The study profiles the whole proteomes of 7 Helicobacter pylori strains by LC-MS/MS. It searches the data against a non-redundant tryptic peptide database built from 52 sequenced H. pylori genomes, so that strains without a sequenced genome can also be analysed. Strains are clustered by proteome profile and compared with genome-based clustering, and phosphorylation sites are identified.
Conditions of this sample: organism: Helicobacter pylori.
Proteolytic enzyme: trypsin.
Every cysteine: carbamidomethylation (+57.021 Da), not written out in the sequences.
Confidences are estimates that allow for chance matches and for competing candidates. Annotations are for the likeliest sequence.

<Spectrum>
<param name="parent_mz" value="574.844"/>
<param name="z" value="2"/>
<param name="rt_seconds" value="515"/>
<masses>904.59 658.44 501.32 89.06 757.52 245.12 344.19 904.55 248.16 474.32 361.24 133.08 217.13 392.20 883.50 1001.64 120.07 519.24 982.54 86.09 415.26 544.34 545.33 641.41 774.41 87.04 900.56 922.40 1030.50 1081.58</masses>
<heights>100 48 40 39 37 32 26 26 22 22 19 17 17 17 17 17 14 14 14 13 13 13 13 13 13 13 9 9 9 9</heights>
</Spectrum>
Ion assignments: 248.16 is y2; 361.24 is y3; 474.32 is y4; 658.44 is y6; 757.52 is y7; 904.59 is y8; 1001.64 is y9; 501.32 is y9 2+; 392.20 is b3; 641.41 is y6-NH3; 344.19 is int. PFV; 86.09 is immonium L/I
Shortlist:
* FPFVIALLTK (confidence 99%)
Modified residues: none; Elemental formula: C59H93N11O12; Observed mass: 1147.673 Da; Order not fixed by the main ion series: I5-A6, T9-K10